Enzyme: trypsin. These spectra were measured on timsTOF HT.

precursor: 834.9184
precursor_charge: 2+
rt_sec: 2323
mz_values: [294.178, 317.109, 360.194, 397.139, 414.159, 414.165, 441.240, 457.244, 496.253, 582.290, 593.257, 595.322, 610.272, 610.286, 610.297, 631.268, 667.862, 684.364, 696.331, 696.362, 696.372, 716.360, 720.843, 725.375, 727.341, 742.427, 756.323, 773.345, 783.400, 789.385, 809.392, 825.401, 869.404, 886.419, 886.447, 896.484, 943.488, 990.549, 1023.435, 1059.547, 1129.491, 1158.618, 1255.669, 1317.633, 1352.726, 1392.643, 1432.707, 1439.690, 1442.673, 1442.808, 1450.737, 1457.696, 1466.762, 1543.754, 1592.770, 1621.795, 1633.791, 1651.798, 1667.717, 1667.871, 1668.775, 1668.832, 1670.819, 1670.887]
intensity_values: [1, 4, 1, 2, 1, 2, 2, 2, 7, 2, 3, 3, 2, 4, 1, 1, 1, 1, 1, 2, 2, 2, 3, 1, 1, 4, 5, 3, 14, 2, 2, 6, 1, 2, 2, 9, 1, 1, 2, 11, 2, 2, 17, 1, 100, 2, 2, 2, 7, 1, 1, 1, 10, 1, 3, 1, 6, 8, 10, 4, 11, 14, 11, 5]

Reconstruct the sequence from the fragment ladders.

The 2+ precursor at m/z 834.9184 corresponds to a neutral mass of 1667.822 Da.

y series, C-terminal residue first, counted from water plus a proton (19.018):
y? 496.253: +477.235 = a gap that this step does not resolve
y? 595.322: +99.069 = V
y? 696.372: +101.050 = T
y? 783.400: +87.028 = S
y? 896.484: +113.084 = L/I
y? 1059.547: +163.063 = Y
y? 1158.618: +99.071 = V
y? 1255.669: +97.051 = P
y? 1352.726: +97.057 = P
y? 1466.762: +114.036 = N
Last y ion to MH+: 202.07 = a gap that could be A + M, or D + S

b ladder from the N-terminus, baseline proton = 1.007:
b? 317.109: +316.102 = a gap that this step does not resolve
b? 414.165: +97.056 = P
b? 610.286: +196.121 = a gap that could be P + V
b? 773.345: +163.059 = Y
b? 886.419: +113.074 = L/I

Putting the steps together: <gap 202.07>NPPVYLSTV<gap 477.235>. This is not a full sequence. L is written for L/I.

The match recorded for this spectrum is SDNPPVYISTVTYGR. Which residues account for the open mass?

Gap 202.07 -> SD (202.059)
Gap 477.235 -> TYGR (477.234)
Total: 1667.816 Da calculated, 1667.822 Da from the precursor.

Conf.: confident
Explained peaks:
- 317.109: b3
- 360.194: internal PVY
- 397.139: b4-NH3
- 414.165: b4
- 457.244: internal PPVY
- 496.253: y4
- 582.290: a6
- 593.257: b6-NH3
- 595.322: y5
- 610.286: b6
- 667.862: y12-H2O++
- 696.372: y6
- 725.375: y13-NH3++
- 756.323: b7-NH3
- 773.345: b7
- 783.400: y7
- 869.404: b8-NH3
- 886.419: b8
- 896.484: y8
- 1059.547: y9
- 1158.618: y10
- 1255.669: y11
- 1352.726: y12
- 1466.762: y13
- 1668.832: precursor